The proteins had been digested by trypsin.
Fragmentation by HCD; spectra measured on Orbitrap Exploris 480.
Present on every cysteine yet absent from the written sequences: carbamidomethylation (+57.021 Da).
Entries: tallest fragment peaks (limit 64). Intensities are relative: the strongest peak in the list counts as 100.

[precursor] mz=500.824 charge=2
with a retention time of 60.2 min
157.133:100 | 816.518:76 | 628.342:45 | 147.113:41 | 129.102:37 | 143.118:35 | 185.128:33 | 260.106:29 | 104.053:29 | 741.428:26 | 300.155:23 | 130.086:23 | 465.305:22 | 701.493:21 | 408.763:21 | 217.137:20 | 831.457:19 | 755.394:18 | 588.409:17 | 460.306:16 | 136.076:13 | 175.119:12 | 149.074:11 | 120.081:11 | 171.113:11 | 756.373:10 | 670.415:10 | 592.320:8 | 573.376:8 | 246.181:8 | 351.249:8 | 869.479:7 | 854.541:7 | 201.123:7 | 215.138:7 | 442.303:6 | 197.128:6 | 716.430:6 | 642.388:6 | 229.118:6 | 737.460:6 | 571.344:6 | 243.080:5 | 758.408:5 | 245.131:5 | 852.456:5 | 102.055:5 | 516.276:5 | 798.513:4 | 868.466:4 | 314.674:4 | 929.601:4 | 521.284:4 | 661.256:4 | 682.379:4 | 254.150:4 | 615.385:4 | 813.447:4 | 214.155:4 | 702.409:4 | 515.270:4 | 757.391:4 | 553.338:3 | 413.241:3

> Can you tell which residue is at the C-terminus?
K = lysine.

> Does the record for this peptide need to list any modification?
No, none.

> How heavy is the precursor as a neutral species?
It comes to 999.633 Da, via (m/z − 1.00728) × 2.

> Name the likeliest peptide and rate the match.
ALDLKTLVK [firm, 99%]

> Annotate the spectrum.
- y1-18, 129.102
- y1-17, 130.086
- y1, 147.113
- a2, 157.133
- b2, 185.128
- internal-TL-18, 197.128
- internal-LD-28, 201.123
- internal-TL, 215.138
- internal-LD, 229.118
- y2, 246.181
- b3, 300.155
- y6(2+), 351.249
- y7(2+), 408.763
- b4, 413.241
- y4-18, 442.303
- y8(2+), 465.305
- y5, 588.409
- b6, 642.388
- y6, 701.493
- b7-18, 737.460
- y7-18, 798.513
- y7, 816.518
- b8, 854.541
- y8, 929.601

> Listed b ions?
b2, b3, b4, b6 and b8.

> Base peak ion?
m/z 157.133 is labelled a2, which refers to the first 2 residues (AL), charge 1+, minus CO.

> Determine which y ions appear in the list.
y1, y2, y5, y6, y7 and y8.

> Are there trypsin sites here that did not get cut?
1: after K5.